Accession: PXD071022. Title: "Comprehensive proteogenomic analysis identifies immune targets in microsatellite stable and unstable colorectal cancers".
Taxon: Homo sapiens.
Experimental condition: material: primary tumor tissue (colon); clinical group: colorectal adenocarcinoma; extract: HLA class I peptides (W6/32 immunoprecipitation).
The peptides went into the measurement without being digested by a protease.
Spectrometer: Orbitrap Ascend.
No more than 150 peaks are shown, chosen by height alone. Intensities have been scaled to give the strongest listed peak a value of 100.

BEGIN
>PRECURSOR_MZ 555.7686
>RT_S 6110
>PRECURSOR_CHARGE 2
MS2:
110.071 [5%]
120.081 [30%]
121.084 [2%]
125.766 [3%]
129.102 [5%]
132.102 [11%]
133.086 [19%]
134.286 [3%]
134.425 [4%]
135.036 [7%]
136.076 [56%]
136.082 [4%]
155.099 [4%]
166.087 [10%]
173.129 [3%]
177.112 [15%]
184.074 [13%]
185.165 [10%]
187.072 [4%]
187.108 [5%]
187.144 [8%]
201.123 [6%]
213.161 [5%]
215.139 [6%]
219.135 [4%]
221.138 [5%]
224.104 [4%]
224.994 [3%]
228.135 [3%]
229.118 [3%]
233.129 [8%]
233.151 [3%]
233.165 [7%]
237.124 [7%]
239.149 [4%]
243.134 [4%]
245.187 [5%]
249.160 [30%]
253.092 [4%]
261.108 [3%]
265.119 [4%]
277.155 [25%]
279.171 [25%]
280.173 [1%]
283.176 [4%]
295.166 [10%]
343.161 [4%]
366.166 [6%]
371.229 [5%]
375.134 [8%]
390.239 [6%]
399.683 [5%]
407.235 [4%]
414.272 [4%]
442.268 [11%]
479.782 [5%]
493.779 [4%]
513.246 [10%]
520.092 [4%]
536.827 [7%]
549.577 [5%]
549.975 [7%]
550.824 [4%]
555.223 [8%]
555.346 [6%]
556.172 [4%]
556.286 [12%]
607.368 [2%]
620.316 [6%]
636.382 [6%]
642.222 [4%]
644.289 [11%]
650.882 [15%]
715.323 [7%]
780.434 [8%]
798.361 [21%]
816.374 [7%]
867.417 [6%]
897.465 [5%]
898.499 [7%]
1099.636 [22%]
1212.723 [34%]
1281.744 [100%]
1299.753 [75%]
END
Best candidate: HDFIMATYL - confident, 99%
Modifications: none
Elemental formula: C52H75N11O14S
Protein match: ATP-binding cassette sub-family E member 1 (ABCE1, P61221)
Residues: 520-528
Protein's organism: Homo sapiens
Measured neutral mass: 1109.523 Da
Residues whose order the peaks leave open: H1-D2, F3-I4
Peak assignments:
mz,ion
136.076,immonium Y
120.081,immonium F
277.155,y2-H2O
798.361,b7-H2O
644.289,b5
132.102,y1
513.246,b4
295.166,y2
715.323,b6
816.374,b7
110.071,immonium H
399.683,b7-H2O++
253.092,b2
121.084,immonium F iso1